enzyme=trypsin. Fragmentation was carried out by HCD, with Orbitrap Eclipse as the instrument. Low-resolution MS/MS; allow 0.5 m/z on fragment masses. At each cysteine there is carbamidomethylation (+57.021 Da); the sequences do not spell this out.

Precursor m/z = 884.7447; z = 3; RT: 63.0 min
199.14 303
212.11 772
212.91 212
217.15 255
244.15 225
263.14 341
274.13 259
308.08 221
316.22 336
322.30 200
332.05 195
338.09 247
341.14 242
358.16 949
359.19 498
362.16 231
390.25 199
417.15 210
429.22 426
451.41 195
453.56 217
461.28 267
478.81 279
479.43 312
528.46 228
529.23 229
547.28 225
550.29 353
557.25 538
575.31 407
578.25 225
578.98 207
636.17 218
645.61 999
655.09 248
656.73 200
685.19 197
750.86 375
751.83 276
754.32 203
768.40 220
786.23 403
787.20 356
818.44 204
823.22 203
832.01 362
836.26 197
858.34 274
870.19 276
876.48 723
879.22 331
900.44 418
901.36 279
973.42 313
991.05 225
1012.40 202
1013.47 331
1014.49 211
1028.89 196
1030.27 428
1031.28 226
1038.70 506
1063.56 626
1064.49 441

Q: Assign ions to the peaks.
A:
* 645.61 = y11(2+)
* 358.16 = y3
* 1063.56 = y9
* 557.25 = y5
* 1064.49 = y9 13C
* 429.22 = y4
* 900.44 = y8
* 750.86 = y13(2+)
* 263.14 = b2
* 901.36 = y8 13C
* 461.28 = b4-H2O
* 341.14 = y3-NH3
* 578.25 = b5
* 244.15 = y2-NH3
* 768.40 = y7-H2O
* 332.05 = b3-H2O

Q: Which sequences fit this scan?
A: VYSEVPNFSEPNPEYNTQQAPNK, probability 99%

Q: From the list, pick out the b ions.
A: b2 and b5.

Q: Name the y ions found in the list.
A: y3, y4, y5, y8, y9, y11 and y13.